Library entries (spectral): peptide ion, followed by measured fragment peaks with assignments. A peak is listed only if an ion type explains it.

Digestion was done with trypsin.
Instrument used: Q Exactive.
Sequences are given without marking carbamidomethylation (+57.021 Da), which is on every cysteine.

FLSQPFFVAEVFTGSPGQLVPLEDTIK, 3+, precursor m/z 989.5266
m=233.165 i=0.168 "a2"; m=261.160 i=0.174 "b2";
m=283.141 i=0.237 "int. PGQ"; m=348.192 i=0.042 "b3";
m=361.246 i=0.042 "y3"; m=392.197 i=0.065 "int. PFF";
m=396.225 i=0.173 "int. PGQL"; m=408.230 i=0.045 "y7++";
m=455.217 i=0.053 "int. PLED"; m=458.244 i=0.052 "b4-H2O";
m=476.266 i=0.087 "y4"; m=491.265 i=0.078 "int. PFFV";
m=495.295 i=0.099 "int. PGQLV"; m=605.317 i=0.049 "y5";
m=655.378 i=0.134 "y12++"; m=669.347 i=0.043 "int. PLEDTI";
m=691.345 i=0.111 "int. PFFVAE"; m=815.454 i=1.000 "y7";
m=867.446 i=0.042 "b7"; m=914.523 i=0.231 "y8";
m=948.495 i=0.045 "b8-H2O"; m=949.499 i=0.047 "b8-NH3";
m=966.512 i=0.060 "b8"; m=1020.532 i=0.042 "b9-NH3";
m=1027.612 i=0.127 "y9"; m=1148.589 i=0.055 "b10-H2O";
m=1166.596 i=0.086 "b10"; m=1212.692 i=0.072 "y11";
m=1265.652 i=0.051 "b11"; m=1309.738 i=0.316 "y12";
m=1453.792 i=0.077 "y14"; m=1454.799 i=0.087 "y14 13C"
Match probability: 99%